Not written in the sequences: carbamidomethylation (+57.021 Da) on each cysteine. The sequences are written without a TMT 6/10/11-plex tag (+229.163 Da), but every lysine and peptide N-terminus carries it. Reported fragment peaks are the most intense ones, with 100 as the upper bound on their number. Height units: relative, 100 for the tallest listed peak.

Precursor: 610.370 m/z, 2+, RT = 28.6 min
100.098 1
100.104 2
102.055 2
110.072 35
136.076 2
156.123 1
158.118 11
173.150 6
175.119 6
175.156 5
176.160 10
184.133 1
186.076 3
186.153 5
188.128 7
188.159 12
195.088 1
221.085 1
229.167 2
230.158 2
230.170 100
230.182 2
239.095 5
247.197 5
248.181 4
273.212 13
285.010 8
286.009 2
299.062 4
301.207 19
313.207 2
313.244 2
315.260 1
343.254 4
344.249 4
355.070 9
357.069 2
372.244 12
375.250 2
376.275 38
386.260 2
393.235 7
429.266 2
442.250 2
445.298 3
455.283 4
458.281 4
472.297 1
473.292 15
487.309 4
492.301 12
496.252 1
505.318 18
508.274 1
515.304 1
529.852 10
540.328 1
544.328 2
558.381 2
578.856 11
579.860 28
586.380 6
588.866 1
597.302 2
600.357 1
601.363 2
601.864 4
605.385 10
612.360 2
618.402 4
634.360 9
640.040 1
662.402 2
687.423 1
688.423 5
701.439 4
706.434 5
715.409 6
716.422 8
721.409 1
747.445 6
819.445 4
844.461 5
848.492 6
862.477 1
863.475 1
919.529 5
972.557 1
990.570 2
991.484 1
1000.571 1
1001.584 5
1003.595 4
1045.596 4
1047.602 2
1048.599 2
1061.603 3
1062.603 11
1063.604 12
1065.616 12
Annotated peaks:
376.28  y1
505.32  y2
634.36  y3
747.45  y4
848.49  y5
919.53  y6
301.21  b1
372.24  b2
473.29  b3
586.38  b4
844.46  b6
487.31  y2-18
455.28  b3-18
273.21  a1
344.25  a2
445.30  a3
558.38  a4
601.36  precursor-18(2+)
102.06  imm(E)
230.17  intact tag
Ranking:
- AATLEEK (firm)
Mods: only the fixed ones
Monoisotopic mass: 1218.7225 Da
Bonds covered: 6 of 6
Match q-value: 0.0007
Protein: Myosin-14 (Myh14, Q6URW6)
Position in protein: 1746-1752
Species: Mus musculus

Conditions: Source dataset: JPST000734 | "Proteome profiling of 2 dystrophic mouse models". Species of origin: Mus musculus. The sample: strain: C57BL/6 background; material: tibialis anterior muscle; health: mixed: healthy and Duchenne muscular dystrophy models; multiplexed genotypes: wild type, mdx, mdx52 (3 mice each); fraction: IEF fraction 56. Proteolysis was carried out with trypsin. Fragmentation by HCD; spectra measured on Q Exactive.